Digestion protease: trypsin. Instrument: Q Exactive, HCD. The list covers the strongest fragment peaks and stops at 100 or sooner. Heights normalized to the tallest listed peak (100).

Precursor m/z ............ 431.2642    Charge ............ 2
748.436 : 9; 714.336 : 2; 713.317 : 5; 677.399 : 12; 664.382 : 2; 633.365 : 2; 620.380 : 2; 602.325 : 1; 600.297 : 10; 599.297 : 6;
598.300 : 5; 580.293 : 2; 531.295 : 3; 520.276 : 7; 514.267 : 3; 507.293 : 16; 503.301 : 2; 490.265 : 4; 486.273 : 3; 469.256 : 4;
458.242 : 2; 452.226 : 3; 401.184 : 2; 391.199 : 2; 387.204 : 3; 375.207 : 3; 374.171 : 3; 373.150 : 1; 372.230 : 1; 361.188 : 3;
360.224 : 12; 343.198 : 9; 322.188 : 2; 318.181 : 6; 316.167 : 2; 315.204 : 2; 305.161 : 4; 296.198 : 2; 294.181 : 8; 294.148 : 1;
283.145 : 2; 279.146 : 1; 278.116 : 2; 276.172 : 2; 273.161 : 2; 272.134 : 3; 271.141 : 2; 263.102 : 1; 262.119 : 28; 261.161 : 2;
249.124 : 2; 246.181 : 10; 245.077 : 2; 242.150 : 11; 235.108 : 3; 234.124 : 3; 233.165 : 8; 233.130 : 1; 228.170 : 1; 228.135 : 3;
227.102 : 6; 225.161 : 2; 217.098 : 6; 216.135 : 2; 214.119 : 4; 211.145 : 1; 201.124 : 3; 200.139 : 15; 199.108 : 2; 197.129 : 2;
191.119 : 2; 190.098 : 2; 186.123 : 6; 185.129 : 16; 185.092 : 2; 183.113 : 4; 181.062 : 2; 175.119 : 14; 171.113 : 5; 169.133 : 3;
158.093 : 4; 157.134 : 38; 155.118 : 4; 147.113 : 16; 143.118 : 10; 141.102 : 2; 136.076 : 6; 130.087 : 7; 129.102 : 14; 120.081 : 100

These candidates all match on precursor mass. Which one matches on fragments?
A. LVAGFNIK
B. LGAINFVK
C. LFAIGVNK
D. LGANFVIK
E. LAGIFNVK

E, i.e. LAGIFNVK. How many b and y ions does each candidate match? 4 for A, 7 for B, 4 for C, 6 for D and 9 for E.

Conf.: firm
Ion assignments:
ion	m/z
Imm-F	120.081
y1-18	129.102
y1-17	130.087
int(GI-28)	143.118
y1	147.113
a2	157.134
int(GI)	171.113
b2	185.129
int(NV-28)	186.123
int(NV)	214.119
y2-18	228.170
int(IF-28)	233.165
int(FN-28)	234.124
b3	242.150
y2	246.181
int(IF)	261.161
int(FN)	262.119
int(GIF)	318.181
y3-17	343.198
y3	360.224
int(FNV)	361.188
y4-17	490.265
y4	507.293
y5	620.380
y6	677.399
y7	748.436